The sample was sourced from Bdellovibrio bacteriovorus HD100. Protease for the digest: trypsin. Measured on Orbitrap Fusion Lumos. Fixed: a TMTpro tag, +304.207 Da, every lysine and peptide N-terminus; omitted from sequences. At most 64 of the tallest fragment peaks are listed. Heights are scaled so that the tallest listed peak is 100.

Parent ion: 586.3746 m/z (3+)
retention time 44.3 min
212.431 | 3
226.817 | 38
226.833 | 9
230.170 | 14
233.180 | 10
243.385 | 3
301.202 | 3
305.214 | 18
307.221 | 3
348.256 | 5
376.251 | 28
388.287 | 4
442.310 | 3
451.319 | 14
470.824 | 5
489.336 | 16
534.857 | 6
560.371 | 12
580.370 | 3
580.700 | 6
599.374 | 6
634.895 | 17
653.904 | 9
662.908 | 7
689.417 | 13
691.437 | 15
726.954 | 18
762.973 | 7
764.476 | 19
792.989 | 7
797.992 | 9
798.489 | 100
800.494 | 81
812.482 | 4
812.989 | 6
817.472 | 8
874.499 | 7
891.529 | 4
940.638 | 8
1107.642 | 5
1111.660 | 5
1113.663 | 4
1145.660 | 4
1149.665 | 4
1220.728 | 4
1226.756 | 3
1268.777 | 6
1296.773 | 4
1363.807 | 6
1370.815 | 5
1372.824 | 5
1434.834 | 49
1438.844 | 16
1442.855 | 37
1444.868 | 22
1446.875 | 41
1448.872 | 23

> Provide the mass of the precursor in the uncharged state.
1756.102 Da, the result of (m/z minus 1.00728) times 3.

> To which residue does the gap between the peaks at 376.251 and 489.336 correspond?
It works out to 113.085, which fits leucine or isoleucine (L/I) (residue mass 113.084).

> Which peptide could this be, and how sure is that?
ALAEQGKK
Estimated confidence: 99%
Next best: nothing close

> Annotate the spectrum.
305.21 whole tag, 348.26 a1, 376.25 b1, 442.31 y2++, 451.32 y1, 470.82 y3++, 489.34 b2, 534.86 y4++, 560.37 b3, 580.37 precursor-H2O+++, 580.70 precursor-NH3+++, 599.37 y5++, 634.90 y6++, 653.90 b7++, 689.42 b4, 691.44 y7++, 817.47 b5, 874.50 b6, 940.64 y3, 1268.78 y6

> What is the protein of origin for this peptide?
Probable signale peptide (Bd2606, Q6MK10), residues 97 to 104.

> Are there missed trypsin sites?
Yes: after K7 (1 in all).

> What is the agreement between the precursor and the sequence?
Calculated m/z 586.3749 implies an error of -0.5 ppm.